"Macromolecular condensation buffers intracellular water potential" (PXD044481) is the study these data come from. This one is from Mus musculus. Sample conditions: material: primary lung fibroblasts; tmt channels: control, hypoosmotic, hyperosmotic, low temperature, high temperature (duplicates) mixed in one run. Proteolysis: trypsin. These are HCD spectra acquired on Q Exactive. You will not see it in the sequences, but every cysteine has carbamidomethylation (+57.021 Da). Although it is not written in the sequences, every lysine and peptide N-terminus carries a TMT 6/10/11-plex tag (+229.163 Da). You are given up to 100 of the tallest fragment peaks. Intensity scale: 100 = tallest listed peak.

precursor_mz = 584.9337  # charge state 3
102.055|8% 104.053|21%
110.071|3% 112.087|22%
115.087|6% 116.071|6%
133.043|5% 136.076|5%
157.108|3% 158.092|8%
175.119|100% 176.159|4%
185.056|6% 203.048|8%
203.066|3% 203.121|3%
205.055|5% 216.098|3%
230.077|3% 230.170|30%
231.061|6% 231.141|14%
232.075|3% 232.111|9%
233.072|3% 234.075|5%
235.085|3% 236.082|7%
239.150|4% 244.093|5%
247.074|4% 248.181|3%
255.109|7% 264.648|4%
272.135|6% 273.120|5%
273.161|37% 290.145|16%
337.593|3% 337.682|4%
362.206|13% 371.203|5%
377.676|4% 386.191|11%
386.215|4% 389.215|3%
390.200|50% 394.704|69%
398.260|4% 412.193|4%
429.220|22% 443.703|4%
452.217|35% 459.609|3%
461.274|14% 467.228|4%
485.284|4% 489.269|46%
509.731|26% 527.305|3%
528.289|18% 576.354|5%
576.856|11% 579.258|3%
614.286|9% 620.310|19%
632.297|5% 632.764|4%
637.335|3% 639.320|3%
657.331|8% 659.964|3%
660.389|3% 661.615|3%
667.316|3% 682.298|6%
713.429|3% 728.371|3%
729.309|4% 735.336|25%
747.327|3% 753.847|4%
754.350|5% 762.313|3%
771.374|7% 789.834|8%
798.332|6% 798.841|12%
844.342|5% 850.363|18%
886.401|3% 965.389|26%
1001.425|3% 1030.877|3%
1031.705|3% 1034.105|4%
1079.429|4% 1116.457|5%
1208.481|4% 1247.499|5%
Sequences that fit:
1) CVMDDDNEVRDR (secure, 99%)
Modified residues: only the fixed ones | Elemental formula: C65[13C]4H114N21[15N]O27S2 | Mass error: +1.3 ppm | Backbone bonds with an ion: 10 of 11 | From protein: Coatomer subunit gamma-1 (Copg1, Q9QZE5) | Protein's organism: Mus musculus | Residues whose order the peaks leave open: V9-R10
Fragment assignments: 175.12 y1 | 290.15 y2 | 273.16 y4(2+) | 337.68 y5(2+) | 394.70 y6(2+) | 452.22 y7(2+) | 509.73 y8(2+) | 632.76 y10(2+) | 682.30 y11(2+) | 390.20 b1 | 489.27 b2 | 620.31 b3 | 735.34 b4 | 850.36 b5 | 965.39 b6 | 1079.43 b7 | 1208.48 b8 | 789.83 b11(2+) | 157.11 y1-H2O | 158.09 y1-NH3 | 272.14 y2-H2O | 273.12 y2-NH3 | 429.22 y3-NH3 | 527.31 y4-H2O | 528.29 y4-NH3 | 264.65 y4-NH3(2+) | 657.33 y5-NH3 | 771.37 y6-NH3 | 386.19 y6-NH3(2+) | 886.40 y7-NH3 | 443.70 y7-NH3(2+) | 1001.43 y8-NH3 | 1116.46 y9-NH3 | 1247.50 y10-NH3 | 362.21 a1 | 461.27 a2 | 579.26 parent-NH3(3+) | 203.07 int DD-CO | 216.10 int NE-CO | 230.08 int DN | 231.06 int DD | 244.09 int NE | 247.07 int MD | 371.20 int VRD | 102.06 imm(E) | 104.05 imm(M) | 112.09 imm(R-NH3) | 133.04 imm(C(cam)) | 230.17 cleaved tag